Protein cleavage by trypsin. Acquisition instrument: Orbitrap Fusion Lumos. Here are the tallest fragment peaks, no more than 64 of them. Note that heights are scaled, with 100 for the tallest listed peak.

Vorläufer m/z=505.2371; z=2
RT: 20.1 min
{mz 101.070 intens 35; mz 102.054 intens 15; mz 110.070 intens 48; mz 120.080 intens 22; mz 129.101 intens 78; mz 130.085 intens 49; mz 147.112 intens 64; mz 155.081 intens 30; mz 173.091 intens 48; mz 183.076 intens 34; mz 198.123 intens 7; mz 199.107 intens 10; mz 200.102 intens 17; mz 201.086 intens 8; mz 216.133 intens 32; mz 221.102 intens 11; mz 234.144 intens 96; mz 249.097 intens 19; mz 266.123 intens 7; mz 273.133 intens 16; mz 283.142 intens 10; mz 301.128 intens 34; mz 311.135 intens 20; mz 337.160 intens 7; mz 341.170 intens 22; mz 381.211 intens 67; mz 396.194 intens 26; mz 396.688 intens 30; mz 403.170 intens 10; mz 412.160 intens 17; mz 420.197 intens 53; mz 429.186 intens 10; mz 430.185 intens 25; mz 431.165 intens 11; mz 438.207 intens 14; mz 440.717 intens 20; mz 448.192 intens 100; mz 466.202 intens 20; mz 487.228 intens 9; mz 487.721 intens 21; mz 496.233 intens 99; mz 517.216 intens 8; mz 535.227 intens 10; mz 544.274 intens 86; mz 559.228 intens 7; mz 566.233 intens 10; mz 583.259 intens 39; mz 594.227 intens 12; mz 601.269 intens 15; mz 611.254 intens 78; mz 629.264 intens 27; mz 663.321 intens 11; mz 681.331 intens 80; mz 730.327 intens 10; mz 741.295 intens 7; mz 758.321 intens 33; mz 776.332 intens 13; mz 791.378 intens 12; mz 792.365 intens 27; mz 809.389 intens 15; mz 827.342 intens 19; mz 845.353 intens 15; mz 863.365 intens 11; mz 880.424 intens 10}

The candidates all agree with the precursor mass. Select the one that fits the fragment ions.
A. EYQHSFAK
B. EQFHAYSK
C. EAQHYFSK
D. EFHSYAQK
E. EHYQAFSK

C - EAQHYFSK.

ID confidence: confident, 99%
Peak annotations: {"448.19": "b4-H2O", "496.23": "prec-H2O 2+", "234.14": "y2", "544.27": "y4", "681.33": "y5", "129.10": "y1-H2O", "611.25": "b5-H2O", "381.21": "y3", "147.11": "y1", "130.09": "y1-NH3", "110.07": "imm H", "173.09": "a2", "101.07": "imm Q", "301.13": "int HY", "183.08": "b2-H2O", "758.32": "b6-H2O", "216.13": "y2-H2O", "396.69": "y6-NH3 2+", "629.26": "b5", "792.37": "y6-NH3", "396.19": "y6-H2O 2+", "120.08": "imm F", "341.17": "y5 2+", "466.20": "b4", "311.14": "b3-H2O", "440.72": "y7 2+", "200.10": "int AQ", "273.13": "int HY-CO", "809.39": "y6", "845.35": "b7-H2O", "601.27": "a5", "102.05": "a1", "438.21": "a4", "776.33": "b6", "791.38": "y6-H2O", "863.37": "b7", "663.32": "y5-H2O", "429.19": "int QHY", "880.42": "y7", "535.23": "int HYFS", "201.09": "b2", "266.12": "int QH", "337.16": "int AQH"}